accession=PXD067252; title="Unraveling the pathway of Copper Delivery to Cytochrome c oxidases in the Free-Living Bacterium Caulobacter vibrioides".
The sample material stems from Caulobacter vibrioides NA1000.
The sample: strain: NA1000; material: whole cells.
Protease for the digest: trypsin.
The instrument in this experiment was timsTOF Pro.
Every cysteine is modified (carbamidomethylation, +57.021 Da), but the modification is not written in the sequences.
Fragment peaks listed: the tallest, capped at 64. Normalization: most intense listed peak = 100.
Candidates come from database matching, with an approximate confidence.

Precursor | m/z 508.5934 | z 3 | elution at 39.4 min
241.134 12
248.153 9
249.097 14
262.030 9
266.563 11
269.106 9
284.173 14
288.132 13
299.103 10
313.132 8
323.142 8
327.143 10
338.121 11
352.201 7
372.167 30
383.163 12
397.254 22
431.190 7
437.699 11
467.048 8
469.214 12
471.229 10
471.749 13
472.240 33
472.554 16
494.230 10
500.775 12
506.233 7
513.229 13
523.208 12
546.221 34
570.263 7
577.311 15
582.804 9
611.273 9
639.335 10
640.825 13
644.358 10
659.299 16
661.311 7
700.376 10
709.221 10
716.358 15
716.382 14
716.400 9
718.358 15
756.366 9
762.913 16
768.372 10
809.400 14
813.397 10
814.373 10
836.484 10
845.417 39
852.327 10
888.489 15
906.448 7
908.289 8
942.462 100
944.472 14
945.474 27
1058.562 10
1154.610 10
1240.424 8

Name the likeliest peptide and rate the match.
NAWPIPEGFDLHK (near certain, 99%)

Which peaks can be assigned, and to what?
y2 284.173, b3 372.167, y3 397.254, internal PEGF 431.190, b4 469.214, internal PEGFD 546.221, internal PEGFDL 659.299, y6 716.382, y7 845.417, y8 942.462

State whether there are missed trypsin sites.
The peptide contains none.